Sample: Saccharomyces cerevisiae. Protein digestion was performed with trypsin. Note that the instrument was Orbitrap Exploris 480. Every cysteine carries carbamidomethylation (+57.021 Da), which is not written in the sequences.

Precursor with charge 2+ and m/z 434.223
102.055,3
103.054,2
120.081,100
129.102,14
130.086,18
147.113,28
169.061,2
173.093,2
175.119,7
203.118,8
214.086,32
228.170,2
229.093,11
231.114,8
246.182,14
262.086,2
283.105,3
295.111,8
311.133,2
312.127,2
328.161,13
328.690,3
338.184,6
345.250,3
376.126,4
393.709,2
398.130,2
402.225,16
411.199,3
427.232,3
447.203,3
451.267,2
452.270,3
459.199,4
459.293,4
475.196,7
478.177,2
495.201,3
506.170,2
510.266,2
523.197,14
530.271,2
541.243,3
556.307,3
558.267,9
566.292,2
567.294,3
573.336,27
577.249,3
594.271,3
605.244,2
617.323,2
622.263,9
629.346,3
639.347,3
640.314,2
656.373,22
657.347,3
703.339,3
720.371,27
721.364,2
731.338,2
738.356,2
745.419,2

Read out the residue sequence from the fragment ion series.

Precursor m/z = 434.223, charge = 2+, neutral mass = 866.431 Da.

Starting from water plus a proton (19.018), the y series reads from the C-terminus:
y1 147.113: +128.095 = K
y2 246.182: +99.069 = V
y3 345.250: +99.068 = V
y4 459.293: +114.043 = N
y5 573.336: +114.043 = N
y6 720.371: +147.035 = M(+15.99)
From the last y ion to the intact peptide (MH+): 147.07 = F

b series, reading in from the N-terminus, initial value a proton (1.007):
b2 295.111: +294.104 = possibly F + M(+15.99), or M + Y
b4 523.197: +228.086 = possibly M + P, or N + N
b5 622.263: +99.066 = V
MH+ less water exceeds the last b ion by 227.17, corresponding to possibly K + V

Peptide match FM[Oxidation]NNVVK; calc. mass 866.432 Da.

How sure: confident
Fragment assignments:
Imm-F: 120.081
y1-18: 129.102
y1-17: 130.086
y1: 147.113
y2-18: 228.170
internal-NN: 229.093
b2-64: 231.114
y2: 246.182
internal-M[Oxidation]N: 262.086
b2: 295.111
internal-NNV: 328.161
y3: 345.250
internal-M[Oxidation]NN: 376.126
parent-64^2+: 402.225
internal-NNVV: 427.232
b4-64: 459.199
y4: 459.293
internal-M[Oxidation]NNV: 475.196
a4: 495.201
b4-17: 506.170
b4: 523.197
y5-17: 556.307
b5-64: 558.267
y5: 573.336
a5: 594.271
b5-17: 605.244
b5: 622.263
y6-64: 656.373
y6-17: 703.339
y6: 720.371